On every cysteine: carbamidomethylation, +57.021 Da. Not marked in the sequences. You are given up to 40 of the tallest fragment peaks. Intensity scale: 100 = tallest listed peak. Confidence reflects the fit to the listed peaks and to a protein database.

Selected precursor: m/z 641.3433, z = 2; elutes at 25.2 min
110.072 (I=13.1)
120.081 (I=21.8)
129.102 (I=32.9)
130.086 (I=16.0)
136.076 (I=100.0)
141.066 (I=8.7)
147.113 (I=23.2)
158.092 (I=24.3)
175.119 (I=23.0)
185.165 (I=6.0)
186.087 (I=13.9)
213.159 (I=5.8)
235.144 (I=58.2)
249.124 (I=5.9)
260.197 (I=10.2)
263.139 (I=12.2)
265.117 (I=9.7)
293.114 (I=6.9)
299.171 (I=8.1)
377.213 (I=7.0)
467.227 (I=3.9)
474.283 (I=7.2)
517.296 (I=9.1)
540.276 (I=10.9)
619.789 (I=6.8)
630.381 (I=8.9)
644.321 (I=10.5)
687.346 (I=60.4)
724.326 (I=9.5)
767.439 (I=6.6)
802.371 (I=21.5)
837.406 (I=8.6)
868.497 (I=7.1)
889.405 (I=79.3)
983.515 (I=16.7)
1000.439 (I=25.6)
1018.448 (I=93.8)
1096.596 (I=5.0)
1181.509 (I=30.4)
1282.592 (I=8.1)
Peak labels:
imm. H: 110.072
y1-H2O: 129.102
y1-NH3: 130.086
y1: 147.113
a2: 158.092
b2: 186.087
y2: 260.197
b3: 299.171
y4: 517.296
y5: 630.381
y6: 767.439
y8: 983.515
y9: 1096.596
Best candidate: NALDTHIQEIK
Reliability: 0.99
Close rivals: none
PTMs: none
Backbone bonds with an ion: 7 of 10
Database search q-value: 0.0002
Observed mass: 1280.672 Da
Likely interfering peptide: VYESDFYTTR [z=2] - y1 175.119, b2 263.139, y3 377.213, y4 540.276, y5 687.346, y6 802.371, y7 889.405, y8 1018.448, y9 1181.509

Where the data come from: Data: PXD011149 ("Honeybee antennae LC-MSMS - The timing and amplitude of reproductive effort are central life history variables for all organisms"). The sample was obtained from Apis mellifera. Proteolysis was carried out with trypsin. The spectra were recorded on Q Exactive.